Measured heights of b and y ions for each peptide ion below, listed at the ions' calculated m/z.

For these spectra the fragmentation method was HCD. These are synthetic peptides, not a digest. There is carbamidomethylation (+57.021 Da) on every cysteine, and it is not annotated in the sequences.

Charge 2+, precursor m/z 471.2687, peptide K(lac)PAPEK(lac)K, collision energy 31
147.11 | 747 = y1+; 298.18 | 449 = b2+; 347.23 | 371 = y2+; 369.21 | 678 = b3+; 371.21 | 409 = y6++
476.27 | 83 = y3+; 573.32 | 759 = y4+; 595.31 | 371 = b5+; 644.36 | 842 = y5+; 741.41 | 1000 = y6+

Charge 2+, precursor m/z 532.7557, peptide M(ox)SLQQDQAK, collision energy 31
147.11 | 725 = y1+; 218.15 | 422 = y2+; 235.07 | 938 = b2+; 346.21 | 114 = y3+; 348.16 | 729 = b3+
359.18 | 90 = y6++; 461.24 | 750 = y4+; 476.22 | 233 = b4+; 589.29 | 792 = y5+; 717.35 | 877 = y6+
830.44 | 1000 = y7+; 917.47 | 548 = y8+; 918.40 | 22 = b8+

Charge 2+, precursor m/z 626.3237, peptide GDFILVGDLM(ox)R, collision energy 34
173.06 | 73 = b2+; 175.12 | 350 = y1+; 320.12 | 1000 = b3+; 322.15 | 39 = y2+; 433.21 | 419 = b4+
435.24 | 202 = y3+; 546.29 | 132 = b5+; 550.27 | 96 = y4+; 607.29 | 818 = y5+; 706.36 | 765 = y6+
819.44 | 735 = y7+; 932.52 | 93 = y8+